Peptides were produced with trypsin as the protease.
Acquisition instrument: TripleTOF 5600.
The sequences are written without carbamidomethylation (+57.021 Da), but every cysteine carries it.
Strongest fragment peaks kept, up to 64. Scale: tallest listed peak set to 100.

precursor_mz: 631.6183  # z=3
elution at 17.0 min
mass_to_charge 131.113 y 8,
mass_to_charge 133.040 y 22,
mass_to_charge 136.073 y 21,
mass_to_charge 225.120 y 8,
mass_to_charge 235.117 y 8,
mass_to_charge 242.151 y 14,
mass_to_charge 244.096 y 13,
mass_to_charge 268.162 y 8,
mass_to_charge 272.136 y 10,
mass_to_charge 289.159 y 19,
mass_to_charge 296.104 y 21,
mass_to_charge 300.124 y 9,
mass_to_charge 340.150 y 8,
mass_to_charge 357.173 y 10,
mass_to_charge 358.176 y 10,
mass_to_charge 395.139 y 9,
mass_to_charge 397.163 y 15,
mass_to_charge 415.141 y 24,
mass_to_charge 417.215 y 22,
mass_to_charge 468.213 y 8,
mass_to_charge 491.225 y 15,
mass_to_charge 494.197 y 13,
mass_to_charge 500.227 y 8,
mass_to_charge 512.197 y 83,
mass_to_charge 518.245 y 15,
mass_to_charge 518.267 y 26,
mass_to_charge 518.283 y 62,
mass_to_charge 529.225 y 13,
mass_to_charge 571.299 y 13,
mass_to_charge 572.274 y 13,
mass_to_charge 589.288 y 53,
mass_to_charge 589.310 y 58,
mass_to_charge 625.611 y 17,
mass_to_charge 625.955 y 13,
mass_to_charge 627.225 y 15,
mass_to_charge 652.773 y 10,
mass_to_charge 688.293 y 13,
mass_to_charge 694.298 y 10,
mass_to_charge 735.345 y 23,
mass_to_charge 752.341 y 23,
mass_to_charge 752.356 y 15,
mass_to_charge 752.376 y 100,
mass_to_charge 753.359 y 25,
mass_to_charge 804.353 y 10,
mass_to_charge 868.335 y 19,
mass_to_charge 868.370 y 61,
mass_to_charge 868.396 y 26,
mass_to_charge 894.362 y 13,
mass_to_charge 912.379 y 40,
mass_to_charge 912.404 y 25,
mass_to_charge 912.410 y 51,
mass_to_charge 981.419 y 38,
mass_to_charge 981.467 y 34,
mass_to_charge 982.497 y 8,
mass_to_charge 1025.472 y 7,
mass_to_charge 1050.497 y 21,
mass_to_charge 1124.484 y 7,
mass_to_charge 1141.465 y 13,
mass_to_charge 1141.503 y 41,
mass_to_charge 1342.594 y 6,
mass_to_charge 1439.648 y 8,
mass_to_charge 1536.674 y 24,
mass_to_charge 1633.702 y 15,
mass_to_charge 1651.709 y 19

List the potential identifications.
1) LQDPPSDDICYATQNR (firm, 99%)

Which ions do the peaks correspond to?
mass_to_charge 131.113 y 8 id ?,
mass_to_charge 133.040 y 22 id ?,
mass_to_charge 136.073 y 21 id ?,
mass_to_charge 225.120 y 8 id b2-NH3,
mass_to_charge 235.117 y 8 id ?,
mass_to_charge 242.151 y 14 id b2,
mass_to_charge 244.096 y 13 id internal QD,
mass_to_charge 268.162 y 8 id ?,
mass_to_charge 272.136 y 10 id y2-NH3,
mass_to_charge 289.159 y 19 id y2,
mass_to_charge 296.104 y 21 id ?,
mass_to_charge 300.124 y 9 id ?,
mass_to_charge 340.150 y 8 id b3-NH3,
mass_to_charge 357.173 y 10 id b3,
mass_to_charge 358.176 y 10 id ?,
mass_to_charge 395.139 y 9 id internal CYA,
mass_to_charge 397.163 y 15 id ?,
mass_to_charge 415.141 y 24 id ?,
mass_to_charge 417.215 y 22 id y3,
mass_to_charge 468.213 y 8 id ?,
mass_to_charge 491.225 y 15 id ?,
mass_to_charge 494.197 y 13 id ?,
mass_to_charge 500.227 y 8 id ?,
mass_to_charge 512.197 y 83 id internal PPSDD,
mass_to_charge 518.245 y 15 id ?,
mass_to_charge 518.267 y 26 id y4,
mass_to_charge 518.283 y 62 id ?,
mass_to_charge 529.225 y 13 id ?,
mass_to_charge 571.299 y 13 id y5-H2O,
mass_to_charge 572.274 y 13 id y5-NH3,
mass_to_charge 589.288 y 53 id ?,
mass_to_charge 589.310 y 58 id y5,
mass_to_charge 625.611 y 17 id parent-H2O³⁺,
mass_to_charge 625.955 y 13 id parent-NH3³⁺,
mass_to_charge 627.225 y 15 id ?,
mass_to_charge 652.773 y 10 id ?,
mass_to_charge 688.293 y 13 id ?,
mass_to_charge 694.298 y 10 id ?,
mass_to_charge 735.345 y 23 id b7-H2O,
mass_to_charge 752.341 y 23 id ?,
mass_to_charge 752.356 y 15 id ?,
mass_to_charge 752.376 y 100 id y6,
mass_to_charge 753.359 y 25 id ?,
mass_to_charge 804.353 y 10 id ?,
mass_to_charge 868.335 y 19 id ?,
mass_to_charge 868.370 y 61 id b8,
mass_to_charge 868.396 y 26 id ?,
mass_to_charge 894.362 y 13 id ?,
mass_to_charge 912.379 y 40 id ?,
mass_to_charge 912.404 y 25 id y7,
mass_to_charge 912.410 y 51 id ?,
mass_to_charge 981.419 y 38 id ?,
mass_to_charge 981.467 y 34 id b9,
mass_to_charge 982.497 y 8 id ?,
mass_to_charge 1025.472 y 7 id y8,
mass_to_charge 1050.497 y 21 id ?,
mass_to_charge 1124.484 y 7 id ?,
mass_to_charge 1141.465 y 13 id b10,
mass_to_charge 1141.503 y 41 id ?,
mass_to_charge 1342.594 y 6 id y11,
mass_to_charge 1439.648 y 8 id y12,
mass_to_charge 1536.674 y 24 id y13,
mass_to_charge 1633.702 y 15 id y14-H2O,
mass_to_charge 1651.709 y 19 id y14

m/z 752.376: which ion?
Peak m/z 752.376 -> y6: the last 6 residues (YATQNR), charge 1+.

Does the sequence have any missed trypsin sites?
Zero.